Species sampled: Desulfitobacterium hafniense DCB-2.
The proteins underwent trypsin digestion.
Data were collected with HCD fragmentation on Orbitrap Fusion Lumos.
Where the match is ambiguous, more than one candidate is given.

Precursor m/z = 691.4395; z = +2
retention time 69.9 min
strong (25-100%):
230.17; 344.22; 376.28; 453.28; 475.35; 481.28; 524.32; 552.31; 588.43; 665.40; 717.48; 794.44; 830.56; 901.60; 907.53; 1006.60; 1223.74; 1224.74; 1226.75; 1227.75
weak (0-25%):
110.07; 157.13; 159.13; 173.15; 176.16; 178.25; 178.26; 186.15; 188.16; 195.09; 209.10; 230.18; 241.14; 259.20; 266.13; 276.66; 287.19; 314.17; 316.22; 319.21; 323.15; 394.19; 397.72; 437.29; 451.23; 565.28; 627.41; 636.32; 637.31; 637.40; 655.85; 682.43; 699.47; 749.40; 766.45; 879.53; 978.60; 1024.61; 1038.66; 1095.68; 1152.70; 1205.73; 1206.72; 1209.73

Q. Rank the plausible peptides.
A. (tmt)-GGHAIELVK(tmt)
Confidence: 99%

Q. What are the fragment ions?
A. 376.28 y1; 475.35 y2; 588.43 y3; 717.48 y4; 830.56 y5; 901.60 y6; 1038.66 y7; 1095.68 y8; 287.19 b1; 344.22 b2; 481.28 b3; 552.31 b4; 276.66 b4++; 665.40 b5; 794.44 b6; 397.72 b6++; 907.53 b7; 1006.60 b8; 699.47 y4-H2O; 259.20 a1; 316.22 a2; 453.28 a3; 524.32 a4; 637.40 a5; 766.45 a6; 879.53 a7; 978.60 a8; 682.43 parent-H2O++; 195.09 int. GH; 209.10 int. HA; 266.13 int. GHA; 314.17 int. AIE; 451.23 int. HAIE; 110.07 Imm-H; 230.17 tag ion

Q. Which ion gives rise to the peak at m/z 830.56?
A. The peak at m/z 830.56 is the ion y5, which here means the last 5 residues (IELVK), charge 1+.

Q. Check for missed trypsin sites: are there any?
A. It has none.

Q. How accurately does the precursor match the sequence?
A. The m/z should be 691.4320 in theory, so the error is +10.8 ppm.

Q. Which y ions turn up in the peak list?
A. y1, y2, y3, y4, y5, y6, y7 and y8.